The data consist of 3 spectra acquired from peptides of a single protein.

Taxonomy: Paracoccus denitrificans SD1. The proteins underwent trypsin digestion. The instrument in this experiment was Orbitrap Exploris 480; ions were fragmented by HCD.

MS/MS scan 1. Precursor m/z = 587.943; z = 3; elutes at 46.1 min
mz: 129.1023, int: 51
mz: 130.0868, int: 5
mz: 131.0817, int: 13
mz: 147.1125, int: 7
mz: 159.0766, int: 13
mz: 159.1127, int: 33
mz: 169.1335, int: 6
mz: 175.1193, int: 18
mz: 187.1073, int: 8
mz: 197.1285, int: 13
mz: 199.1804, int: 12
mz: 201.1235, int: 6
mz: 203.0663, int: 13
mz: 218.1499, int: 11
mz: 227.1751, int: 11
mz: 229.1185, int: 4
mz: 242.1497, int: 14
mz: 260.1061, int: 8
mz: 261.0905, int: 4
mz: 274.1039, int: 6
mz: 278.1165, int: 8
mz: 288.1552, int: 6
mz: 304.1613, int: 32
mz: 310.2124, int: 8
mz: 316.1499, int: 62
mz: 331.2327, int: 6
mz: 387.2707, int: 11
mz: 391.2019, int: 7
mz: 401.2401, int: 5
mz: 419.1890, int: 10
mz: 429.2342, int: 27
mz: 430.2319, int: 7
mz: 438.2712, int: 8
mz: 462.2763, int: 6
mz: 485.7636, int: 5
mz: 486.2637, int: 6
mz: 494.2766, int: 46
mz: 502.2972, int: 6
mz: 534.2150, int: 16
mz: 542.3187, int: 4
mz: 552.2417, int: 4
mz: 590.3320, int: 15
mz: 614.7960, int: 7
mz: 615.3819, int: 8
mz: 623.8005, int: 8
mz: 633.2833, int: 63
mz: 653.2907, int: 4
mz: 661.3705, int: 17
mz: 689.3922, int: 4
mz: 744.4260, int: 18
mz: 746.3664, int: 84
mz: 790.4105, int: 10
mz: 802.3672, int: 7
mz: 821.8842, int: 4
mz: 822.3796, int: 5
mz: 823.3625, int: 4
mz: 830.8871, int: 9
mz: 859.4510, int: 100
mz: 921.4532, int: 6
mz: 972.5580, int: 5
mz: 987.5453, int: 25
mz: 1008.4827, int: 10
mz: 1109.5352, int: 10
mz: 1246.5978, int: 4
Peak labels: 147.1125 y1, 218.1499 y2, 331.2327 y3, 462.2763 y4, 590.3320 y6, 661.3705 y7, 790.4105 y8, 921.4532 y9, 1008.4827 y10, 1109.5352 y11, 1246.5978 y12, 623.8005 y12++, 802.3672 y15++, 830.8871 y16++, 159.0766 b2, 274.1039 b3, 653.2907 b6, 129.1023 y1-H2O, 130.0868 y1-NH3, 201.1235 y2-NH3, 614.7960 y12-H2O++, 821.8842 y16-H2O++, 822.3796 y16-NH3++, 823.3625 b8-H2O, 131.0817 a2
Hits:
  TGDEIHTSMEAGAMLAK (very strong)
Further peaks fit a co-eluting peptide: SDILIVDDER, 2+, precursor 587.80. Ions: 175.1193 y1, 203.0663 b2, 304.1613 y2, 316.1499 b3, 419.1890 y3, 429.2342 b4, 534.2150 y4, 542.3187 b5, 633.2833 y5, 746.3664 y6, 859.4510 y7

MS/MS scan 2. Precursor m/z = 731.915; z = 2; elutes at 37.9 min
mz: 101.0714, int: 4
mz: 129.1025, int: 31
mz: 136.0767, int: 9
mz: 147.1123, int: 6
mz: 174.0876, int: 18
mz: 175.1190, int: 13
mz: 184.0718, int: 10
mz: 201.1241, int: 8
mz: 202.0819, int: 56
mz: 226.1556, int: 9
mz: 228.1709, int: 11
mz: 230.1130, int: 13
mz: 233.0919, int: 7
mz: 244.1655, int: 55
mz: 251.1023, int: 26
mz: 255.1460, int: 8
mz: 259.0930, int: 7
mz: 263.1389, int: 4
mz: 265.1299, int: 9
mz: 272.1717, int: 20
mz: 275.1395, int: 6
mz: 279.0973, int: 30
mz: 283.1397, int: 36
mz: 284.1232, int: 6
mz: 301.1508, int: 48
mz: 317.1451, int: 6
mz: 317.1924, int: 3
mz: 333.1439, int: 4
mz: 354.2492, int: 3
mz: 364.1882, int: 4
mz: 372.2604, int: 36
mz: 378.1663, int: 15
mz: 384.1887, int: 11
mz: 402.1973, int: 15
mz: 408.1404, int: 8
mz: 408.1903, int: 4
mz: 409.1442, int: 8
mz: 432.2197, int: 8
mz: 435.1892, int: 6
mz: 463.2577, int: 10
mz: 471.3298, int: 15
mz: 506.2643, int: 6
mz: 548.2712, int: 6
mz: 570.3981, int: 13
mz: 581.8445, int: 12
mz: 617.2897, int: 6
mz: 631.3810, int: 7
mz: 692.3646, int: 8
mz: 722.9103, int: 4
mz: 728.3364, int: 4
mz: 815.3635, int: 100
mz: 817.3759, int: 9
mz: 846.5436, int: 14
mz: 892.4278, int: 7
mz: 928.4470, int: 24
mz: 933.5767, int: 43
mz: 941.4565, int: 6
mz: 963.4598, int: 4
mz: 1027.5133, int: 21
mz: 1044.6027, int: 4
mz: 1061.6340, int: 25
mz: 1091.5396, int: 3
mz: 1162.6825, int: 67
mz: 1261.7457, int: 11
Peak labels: 147.1123 y1, 244.1655 y2, 372.2604 y3, 471.3298 y4, 570.3981 y5, 846.5436 y7, 933.5767 y8, 1061.6340 y9, 1162.6825 y10, 581.8445 y10++, 1261.7457 y11, 631.3810 y11++, 202.0819 b2, 301.1508 b3, 402.1973 b4, 617.2897 b6, 129.1025 y1-H2O, 226.1556 y2-H2O, 354.2492 y3-H2O, 1044.6027 y9-NH3, 184.0718 b2-H2O, 283.1397 b3-H2O, 284.1232 b3-NH3, 384.1887 b4-H2O, 174.0876 a2, 722.9103 precursor-H2O++, 201.1241 int VT, 228.1709 int VK, 230.1130 int TQ, 263.1389 int YV, 317.1451 int TQS, 364.1882 int SIY, 463.2577 int SIYV, 101.0714 imm(Q), 136.0767 imm(Y)
Hits:
  NSVTQSIYVVKPK (very strong)
Further peaks fit a co-eluting peptide: GVDYVIPGNDDAAR, 2+, precursor 731.35. Ions: 175.1190 y1, 317.1924 y3, 432.2197 y4, 435.1892 b4, 815.3635 y8, 928.4470 y9, 1027.5133 y10

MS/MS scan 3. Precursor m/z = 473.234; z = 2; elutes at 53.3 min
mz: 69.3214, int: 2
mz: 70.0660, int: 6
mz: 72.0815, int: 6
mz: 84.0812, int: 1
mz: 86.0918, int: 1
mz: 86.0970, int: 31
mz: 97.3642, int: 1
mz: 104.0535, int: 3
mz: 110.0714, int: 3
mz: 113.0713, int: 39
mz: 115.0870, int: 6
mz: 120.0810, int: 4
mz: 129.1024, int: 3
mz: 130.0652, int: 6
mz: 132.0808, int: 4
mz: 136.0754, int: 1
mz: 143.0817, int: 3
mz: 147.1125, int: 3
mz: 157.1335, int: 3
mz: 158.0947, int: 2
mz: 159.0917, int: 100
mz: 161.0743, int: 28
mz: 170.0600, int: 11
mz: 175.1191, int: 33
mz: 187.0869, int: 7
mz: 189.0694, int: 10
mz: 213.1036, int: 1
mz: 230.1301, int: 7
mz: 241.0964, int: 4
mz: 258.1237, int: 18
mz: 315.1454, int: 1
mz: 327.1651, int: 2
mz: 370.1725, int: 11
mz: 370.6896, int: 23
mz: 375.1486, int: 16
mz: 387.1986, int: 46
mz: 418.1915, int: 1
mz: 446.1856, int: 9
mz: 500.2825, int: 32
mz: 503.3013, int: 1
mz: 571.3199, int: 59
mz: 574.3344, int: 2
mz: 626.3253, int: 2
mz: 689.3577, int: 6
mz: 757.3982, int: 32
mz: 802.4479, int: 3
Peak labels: 175.1191 y1, 387.1986 y3, 500.2825 y4, 571.3199 y5, 757.3982 y6, 189.0694 b2, 375.1486 b3, 446.1856 b4, 158.0947 y1-NH3, 370.1725 y3-NH3, 370.6896 y6-NH3++, 161.0743 a2, 418.1915 a4, 230.1301 int WA-CO, 258.1237 int WA, 70.0660 imm(P), 86.0970 imm(L/I), 104.0535 imm(M), 159.0917 imm(W)
Hits:
  GMWAIPDR (very strong)

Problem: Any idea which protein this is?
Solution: Malate synthase G (glcB, A1B9C3).

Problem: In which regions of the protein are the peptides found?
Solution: NSVTQSIYVVKPK (372-384), TGDEIHTSMEAGAMLAK (449-465), GMWAIPDR (499-506).

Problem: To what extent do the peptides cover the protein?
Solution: A total of 38 of 715 residues (5%).